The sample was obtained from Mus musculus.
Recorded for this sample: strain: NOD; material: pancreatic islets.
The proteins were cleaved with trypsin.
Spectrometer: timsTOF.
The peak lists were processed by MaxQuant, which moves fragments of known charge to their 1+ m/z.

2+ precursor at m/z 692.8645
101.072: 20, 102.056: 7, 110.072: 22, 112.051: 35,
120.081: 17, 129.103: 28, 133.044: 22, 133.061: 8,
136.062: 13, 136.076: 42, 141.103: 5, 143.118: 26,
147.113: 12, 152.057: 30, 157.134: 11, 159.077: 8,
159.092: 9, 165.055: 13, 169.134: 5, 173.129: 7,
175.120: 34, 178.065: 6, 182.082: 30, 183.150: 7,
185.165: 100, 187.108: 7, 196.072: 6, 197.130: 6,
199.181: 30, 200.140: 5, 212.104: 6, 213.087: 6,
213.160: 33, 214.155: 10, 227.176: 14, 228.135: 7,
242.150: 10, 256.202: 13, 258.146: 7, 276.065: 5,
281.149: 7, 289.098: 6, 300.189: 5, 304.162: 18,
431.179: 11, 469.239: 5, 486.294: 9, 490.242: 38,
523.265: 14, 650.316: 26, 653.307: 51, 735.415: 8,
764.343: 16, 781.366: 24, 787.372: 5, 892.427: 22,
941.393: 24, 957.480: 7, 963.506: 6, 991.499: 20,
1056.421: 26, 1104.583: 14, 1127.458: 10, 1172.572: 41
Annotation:
  101.07 Q immonium
  110.07 H immonium
  136.08 Y immonium
  182.08 y1
  185.17 a2
  213.16 b2
  228.14 internal AGV
  258.15 internal SGI
  281.15 y2
  300.19 b3
  469.24 internal PGSAGV
  650.32 y7
  735.42 b7
  787.37 y8
  1104.58 b12
  1172.57 y12
Rank 1: LVSGIQHPGSAGVY
Estimated confidence: 80%
Other possibilities: -
Precursor neutral mass: 1383.714 Da